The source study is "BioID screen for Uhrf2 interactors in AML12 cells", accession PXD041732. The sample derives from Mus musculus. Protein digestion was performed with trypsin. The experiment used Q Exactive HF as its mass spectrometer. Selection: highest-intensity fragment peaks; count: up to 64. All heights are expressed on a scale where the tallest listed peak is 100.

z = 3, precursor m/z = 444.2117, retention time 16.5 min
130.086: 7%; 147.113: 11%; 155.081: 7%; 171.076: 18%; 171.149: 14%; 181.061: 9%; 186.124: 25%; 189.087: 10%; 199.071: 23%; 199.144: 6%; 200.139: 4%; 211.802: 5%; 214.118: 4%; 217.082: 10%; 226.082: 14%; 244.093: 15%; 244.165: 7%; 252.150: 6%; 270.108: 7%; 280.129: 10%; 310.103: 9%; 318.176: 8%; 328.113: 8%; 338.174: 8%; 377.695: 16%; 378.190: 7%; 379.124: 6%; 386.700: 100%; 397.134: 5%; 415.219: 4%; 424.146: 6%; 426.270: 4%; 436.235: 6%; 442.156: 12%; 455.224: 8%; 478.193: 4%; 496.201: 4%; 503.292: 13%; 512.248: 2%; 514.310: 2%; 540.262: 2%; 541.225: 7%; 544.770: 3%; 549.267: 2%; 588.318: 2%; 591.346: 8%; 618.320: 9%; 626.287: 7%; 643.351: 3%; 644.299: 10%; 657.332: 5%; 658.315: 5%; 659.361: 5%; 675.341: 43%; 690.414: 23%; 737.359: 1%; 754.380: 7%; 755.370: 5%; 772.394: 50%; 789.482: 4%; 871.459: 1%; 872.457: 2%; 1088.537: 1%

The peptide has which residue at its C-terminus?
Lysine (K)

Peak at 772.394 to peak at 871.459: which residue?
Spacing 99.065 -> valine (V), residue mass 99.068.

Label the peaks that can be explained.
ion	m/z
y(1) +K	147.11
y(3) +GN	318.18
y(5) +GK	503.29
y(5)++	252.15
y(6) +D	618.32
y(7) +G	675.34
y(7)++	338.17
y(8) +P	772.39
y(8)++	386.70
y(9) +V	871.46
y(9)++	436.24
b(2) +ES	217.08
y(1)-NH3	130.09
y(7)-H2O	657.33
y(7)-NH3	658.32
y(8)-H2O	754.38
y(8)-NH3	755.37
y(8)-H2O++	377.70
y(8)-NH3++	378.19
y(11)-NH3++	549.27
b(2)-H2O	199.07
b(3)-H2O	328.11
b(4)-H2O	442.16
b(5)-H2O	541.23
a(2)	189.09
int PG	155.08
int GK	186.12
int NV	214.12
int EN-H2O	226.08
int EN	244.09
int PGD	270.11
int PGDGK	455.22
int PGDGKG	512.25

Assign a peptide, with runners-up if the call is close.
ESENVPGDGKGNK
Probability correct: 99%

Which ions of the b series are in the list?
b2.